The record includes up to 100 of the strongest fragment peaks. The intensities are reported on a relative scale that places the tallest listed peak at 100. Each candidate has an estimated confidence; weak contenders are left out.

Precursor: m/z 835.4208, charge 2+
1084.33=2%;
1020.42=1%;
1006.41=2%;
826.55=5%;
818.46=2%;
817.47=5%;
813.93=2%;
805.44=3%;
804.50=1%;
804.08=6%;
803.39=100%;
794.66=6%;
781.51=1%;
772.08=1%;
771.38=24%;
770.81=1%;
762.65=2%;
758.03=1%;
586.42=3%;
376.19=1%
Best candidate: [Acetyl]-M[Oxidation]M[Oxidation]NGRPGHEPLK[TMT6plex]
ID confidence: 0.90
Modified residues: acetylation on the N-terminus, oxidation on M1, oxidation on M2 and a TMT 6/10/11-plex tag on K12
Calculated mass: 1668.8279 Da
Precursor mass error: -0.5 ppm
Observed mass: 1668.827 Da
Peak identities:
mz,ion
376.19,y1
586.42,y3
826.55,parent-H2O²⁺
1006.41,y7
1084.33,b9

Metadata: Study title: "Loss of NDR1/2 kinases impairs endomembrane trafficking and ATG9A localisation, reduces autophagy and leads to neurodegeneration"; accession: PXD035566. The sample material stems from Mus musculus. The sample: strain: C57BL/6J background; material: hippocampus; time: postnatal day 20; extract: total proteome (phospho-enrichment flow-through), high-pH reversed-phase fraction; tmt mix: 5 control and 5 Ndr1/2 double knockout hippocampi; fraction: high-pH fraction 4. Digestion of the proteins employed trypsin. The measurements used Orbitrap Eclipse as the mass spectrometer and CID for fragmentation. Fragment masses are of low resolution, good to about 0.5 m/z.